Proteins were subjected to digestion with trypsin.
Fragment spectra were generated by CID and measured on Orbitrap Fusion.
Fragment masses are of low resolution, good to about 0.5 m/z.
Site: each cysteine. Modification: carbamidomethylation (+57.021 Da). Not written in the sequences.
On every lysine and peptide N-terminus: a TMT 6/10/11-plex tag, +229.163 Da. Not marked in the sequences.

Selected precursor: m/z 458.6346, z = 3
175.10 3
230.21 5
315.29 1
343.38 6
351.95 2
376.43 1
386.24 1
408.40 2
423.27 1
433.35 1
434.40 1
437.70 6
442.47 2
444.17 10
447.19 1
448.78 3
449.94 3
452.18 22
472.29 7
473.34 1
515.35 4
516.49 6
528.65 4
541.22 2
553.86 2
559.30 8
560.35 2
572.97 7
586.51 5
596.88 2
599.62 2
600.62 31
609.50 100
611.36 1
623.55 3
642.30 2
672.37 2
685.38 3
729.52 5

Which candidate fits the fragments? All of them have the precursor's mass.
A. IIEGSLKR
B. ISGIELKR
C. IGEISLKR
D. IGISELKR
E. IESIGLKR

Option: E; peptide: IESIGLKR. Count the b and y ions that match: 6 for A, 6 for B, 7 for C, 5 for D and 11 for E.

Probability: 99%
Explained peaks: 600.62 b7++; 452.18 y6++; 444.17 a2; 559.30 b3; 472.29 b2; 516.49 y7++; 729.52 b5; 515.35 y2-NH3; 175.10 y1; 672.37 b4; 560.35 b3 iso1; 473.34 b2 iso1